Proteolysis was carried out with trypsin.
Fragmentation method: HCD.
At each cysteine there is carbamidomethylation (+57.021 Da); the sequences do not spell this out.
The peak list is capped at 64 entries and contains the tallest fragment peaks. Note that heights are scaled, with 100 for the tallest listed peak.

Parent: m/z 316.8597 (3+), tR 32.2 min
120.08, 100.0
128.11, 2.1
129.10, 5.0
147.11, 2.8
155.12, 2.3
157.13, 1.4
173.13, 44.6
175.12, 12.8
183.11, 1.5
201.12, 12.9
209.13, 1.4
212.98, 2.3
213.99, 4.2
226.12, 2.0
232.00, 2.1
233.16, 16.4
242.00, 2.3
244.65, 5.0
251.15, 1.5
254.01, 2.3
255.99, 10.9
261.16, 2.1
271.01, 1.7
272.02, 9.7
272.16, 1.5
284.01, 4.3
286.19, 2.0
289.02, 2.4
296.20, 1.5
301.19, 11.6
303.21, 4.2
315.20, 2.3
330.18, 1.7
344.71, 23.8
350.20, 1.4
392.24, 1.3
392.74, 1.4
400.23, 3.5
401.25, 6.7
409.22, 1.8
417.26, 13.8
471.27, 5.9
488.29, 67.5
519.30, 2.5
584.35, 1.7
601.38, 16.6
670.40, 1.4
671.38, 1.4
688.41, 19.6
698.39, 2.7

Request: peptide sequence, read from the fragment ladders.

The precursor at m/z 316.8597 with charge 3+ has a neutral mass of 947.557 Da.

y ladder, read from the C-terminal end, beginning with water plus a proton (19.018):
y1 175.12: +156.10 = R
y2 303.21: +128.09 = K
y3 417.26: +114.05 = N
y4 488.29: +71.03 = A
y5 601.38: +113.09 = L/I
y6 688.41: +87.03 = S
End of the y ladder to MH+: 260.15 = possibly F + L/I

These steps get as far as [260.15 Da]SLANKR, leaving the gaps open. Any L could be I.

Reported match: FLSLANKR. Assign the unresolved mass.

260.15 Da is FL, whose residues add up to 260.152.
Its calculated mass is 947.555 Da, and the precursor gives 947.557.

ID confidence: high, 99%
Fragment matches: 175.12: y1; 303.21: y2; 417.26: y3; 209.13: y3++; 488.29: y4; 244.65: y4++; 601.38: y5; 301.19: y5++; 688.41: y6; 344.71: y6++; 401.25: y7++; 261.16: b2; 286.19: y2-NH3; 400.23: y3-NH3; 471.27: y4-NH3; 584.35: y5-NH3; 670.40: y6-H2O; 671.38: y6-NH3; 392.24: y7-H2O++; 330.18: b3-H2O; 233.16: a2; 173.13: internal LS-CO; 183.11: internal LS-H2O; 201.12: internal LS; 272.16: internal SLA; 120.08: immonium F